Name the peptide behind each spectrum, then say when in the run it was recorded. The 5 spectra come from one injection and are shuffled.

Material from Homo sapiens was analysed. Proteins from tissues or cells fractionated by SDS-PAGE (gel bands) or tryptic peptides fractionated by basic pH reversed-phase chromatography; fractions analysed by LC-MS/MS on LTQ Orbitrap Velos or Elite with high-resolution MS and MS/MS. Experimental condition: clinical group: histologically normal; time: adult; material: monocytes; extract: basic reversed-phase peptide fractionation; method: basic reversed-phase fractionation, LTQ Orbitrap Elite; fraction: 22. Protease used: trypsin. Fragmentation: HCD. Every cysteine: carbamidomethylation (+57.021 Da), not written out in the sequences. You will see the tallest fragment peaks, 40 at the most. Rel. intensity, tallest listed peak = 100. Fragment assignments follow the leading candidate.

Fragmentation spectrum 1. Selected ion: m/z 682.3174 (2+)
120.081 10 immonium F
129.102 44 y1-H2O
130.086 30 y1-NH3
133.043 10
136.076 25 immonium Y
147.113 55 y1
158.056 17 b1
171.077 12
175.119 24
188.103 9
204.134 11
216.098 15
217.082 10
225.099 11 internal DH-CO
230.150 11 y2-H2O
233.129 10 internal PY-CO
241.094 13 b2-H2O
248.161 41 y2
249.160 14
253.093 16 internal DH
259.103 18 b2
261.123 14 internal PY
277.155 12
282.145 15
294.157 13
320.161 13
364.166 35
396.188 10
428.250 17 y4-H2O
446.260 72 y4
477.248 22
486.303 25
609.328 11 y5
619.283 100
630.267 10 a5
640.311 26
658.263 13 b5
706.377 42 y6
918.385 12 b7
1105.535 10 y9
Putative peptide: [+43.0058]-NTFDHPYPTTK
Confidence: secure, 99%
Other candidates: none in contention
Retention time: 36.1 min

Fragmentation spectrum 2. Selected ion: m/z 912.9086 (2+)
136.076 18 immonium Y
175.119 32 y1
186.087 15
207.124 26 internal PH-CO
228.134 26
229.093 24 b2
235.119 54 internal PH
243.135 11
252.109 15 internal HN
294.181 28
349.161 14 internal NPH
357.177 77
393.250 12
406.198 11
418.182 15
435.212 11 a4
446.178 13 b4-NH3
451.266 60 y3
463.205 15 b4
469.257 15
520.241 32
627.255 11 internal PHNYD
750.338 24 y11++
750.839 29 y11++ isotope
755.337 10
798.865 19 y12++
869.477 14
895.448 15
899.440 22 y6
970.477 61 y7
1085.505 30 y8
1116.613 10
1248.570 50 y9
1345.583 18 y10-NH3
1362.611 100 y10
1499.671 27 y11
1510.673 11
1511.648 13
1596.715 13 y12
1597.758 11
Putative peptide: [+43.0058]-ANPHNYDAWFDYLR
Confidence: secure, 99%
Other candidates: none in contention
Retention time: 67.9 min

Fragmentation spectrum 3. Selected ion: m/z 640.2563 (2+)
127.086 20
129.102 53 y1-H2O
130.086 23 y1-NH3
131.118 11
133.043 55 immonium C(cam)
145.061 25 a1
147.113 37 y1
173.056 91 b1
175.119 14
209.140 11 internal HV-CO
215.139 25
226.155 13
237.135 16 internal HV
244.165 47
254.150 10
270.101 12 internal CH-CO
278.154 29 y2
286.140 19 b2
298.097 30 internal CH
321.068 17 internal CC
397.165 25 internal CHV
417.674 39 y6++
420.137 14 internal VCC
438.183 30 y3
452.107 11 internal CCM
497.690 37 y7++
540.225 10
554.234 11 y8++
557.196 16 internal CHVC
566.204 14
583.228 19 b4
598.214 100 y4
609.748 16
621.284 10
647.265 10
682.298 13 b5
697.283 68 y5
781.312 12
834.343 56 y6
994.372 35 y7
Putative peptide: [+43.0058]-ELCHVCCMK
Confidence: secure, 99%
Other candidates: none in contention
Retention time: 38.6 min

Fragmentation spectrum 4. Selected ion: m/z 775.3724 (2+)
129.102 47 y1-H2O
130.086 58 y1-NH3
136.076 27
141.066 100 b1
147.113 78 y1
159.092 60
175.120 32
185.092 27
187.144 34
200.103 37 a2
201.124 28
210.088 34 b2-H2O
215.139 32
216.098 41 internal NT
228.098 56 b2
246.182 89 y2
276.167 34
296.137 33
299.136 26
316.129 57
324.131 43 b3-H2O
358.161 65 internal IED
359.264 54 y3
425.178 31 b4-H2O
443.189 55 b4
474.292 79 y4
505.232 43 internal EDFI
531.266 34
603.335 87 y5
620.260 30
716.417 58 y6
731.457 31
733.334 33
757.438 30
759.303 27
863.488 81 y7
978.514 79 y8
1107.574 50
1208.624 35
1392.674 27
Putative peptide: [+43.0058]-PSNTEDFIEDIVK
Confidence: secure, 99%
Other candidates: none in contention
Retention time: 73.4 min

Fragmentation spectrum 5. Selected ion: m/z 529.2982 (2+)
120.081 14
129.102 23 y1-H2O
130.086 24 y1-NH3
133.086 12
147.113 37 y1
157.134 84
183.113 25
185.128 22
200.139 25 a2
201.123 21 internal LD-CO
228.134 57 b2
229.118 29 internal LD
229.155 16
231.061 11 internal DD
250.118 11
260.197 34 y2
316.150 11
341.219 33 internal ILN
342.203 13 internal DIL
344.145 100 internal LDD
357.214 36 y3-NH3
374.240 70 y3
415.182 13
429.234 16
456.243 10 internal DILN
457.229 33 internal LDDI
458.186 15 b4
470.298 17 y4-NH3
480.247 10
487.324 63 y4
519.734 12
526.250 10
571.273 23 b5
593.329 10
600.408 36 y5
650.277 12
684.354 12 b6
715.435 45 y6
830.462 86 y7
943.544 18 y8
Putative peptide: [+43.0058]-ALDDILNLK
Confidence: secure, 99%
Other candidates: none in contention
Retention time: 73.1 min